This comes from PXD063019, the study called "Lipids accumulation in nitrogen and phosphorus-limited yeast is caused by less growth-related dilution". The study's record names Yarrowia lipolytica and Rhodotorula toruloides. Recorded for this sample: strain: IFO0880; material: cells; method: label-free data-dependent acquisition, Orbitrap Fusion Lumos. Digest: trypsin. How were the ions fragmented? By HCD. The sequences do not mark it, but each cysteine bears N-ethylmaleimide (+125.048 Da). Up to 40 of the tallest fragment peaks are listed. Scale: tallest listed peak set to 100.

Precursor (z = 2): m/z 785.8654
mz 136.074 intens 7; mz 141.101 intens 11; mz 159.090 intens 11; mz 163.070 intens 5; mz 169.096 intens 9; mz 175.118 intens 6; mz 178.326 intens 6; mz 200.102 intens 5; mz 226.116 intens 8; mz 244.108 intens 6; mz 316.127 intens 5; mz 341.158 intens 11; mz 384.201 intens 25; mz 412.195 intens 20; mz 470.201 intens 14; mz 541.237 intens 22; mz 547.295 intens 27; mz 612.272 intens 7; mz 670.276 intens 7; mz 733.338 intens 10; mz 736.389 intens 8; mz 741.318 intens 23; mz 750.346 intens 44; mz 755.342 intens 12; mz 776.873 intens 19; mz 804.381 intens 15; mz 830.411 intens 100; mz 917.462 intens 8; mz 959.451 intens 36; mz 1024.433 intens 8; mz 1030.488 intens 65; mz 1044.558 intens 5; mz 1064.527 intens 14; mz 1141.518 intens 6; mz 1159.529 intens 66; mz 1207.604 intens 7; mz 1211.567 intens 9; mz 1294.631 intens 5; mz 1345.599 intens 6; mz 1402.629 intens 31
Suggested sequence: APGWEAEPADWVSR [99%]
Mods: none
Formula: C71H99N19O22
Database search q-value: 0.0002
Precursor neutral mass: 1569.716 Da
Fragment matches: a2 141.10, imm W 159.09, b2 169.10, y1 175.12, b3 226.12, int. GW 244.11, int. WE 316.13, int. PGW 341.16, a4 384.20, b4 412.20, int. PGWE 470.20, b5 541.24, y4 547.30, b6 612.27, int. PGWEAE 670.28, b7 741.32, y13++ 750.35, y7 830.41, y8 959.45, b10 1024.43, y9 1030.49, y10-H2O 1141.52, y10 1159.53, y11 1345.60, y12 1402.63